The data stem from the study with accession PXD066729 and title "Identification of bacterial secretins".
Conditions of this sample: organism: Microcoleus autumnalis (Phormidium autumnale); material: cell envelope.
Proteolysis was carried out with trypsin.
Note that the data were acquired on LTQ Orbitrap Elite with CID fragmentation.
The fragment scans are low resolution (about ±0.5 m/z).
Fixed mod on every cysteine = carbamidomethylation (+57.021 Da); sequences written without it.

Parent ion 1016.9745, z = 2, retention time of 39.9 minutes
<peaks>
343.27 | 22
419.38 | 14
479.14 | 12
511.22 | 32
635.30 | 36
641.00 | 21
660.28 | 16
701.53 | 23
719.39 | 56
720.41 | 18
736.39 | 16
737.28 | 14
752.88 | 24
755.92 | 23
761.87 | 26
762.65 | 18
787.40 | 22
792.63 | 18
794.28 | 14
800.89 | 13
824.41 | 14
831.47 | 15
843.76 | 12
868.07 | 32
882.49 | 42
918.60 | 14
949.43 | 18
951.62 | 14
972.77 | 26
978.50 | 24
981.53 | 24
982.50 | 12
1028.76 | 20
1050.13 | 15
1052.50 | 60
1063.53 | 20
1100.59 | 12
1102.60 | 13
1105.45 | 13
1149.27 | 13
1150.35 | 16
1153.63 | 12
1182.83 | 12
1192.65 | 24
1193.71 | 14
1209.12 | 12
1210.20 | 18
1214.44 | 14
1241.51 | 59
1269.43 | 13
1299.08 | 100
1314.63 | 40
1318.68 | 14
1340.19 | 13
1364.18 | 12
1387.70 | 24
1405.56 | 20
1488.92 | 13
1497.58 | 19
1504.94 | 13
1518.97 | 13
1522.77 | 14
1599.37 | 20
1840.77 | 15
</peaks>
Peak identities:
- y6, 719.39
- y7 +Y, 882.49
- y9 +GL, 1052.50
- y10 +T, 1153.63
- y14, 1522.77
- y14++, 761.87
- b5, 511.22
- b7 +PQ, 736.39
- b10 +SGT, 981.53
- b13 +GLY, 1314.63
- y2-H2O, 343.27
- y8-NH3, 978.50
- y11-H2O, 1192.65
- b18-H2O, 1840.77
- y6 iso1, 720.41
- b10 iso1, 982.50
- y11-H2O iso1, 1193.71
Ranking:
1. (pyro)-QGLDNPQSGTGLYAETGWR, 90%
Theoretical neutral mass: 2031.9286 Da
Bond coverage: 6 of 18
Protein match: Porin (MXAN_5855, Q1D031)
Measured neutral mass: 2031.934 Da
Stretches of unproven order: Q1-N5, P6-Q7, S8-G9, G11-L12, A14-R19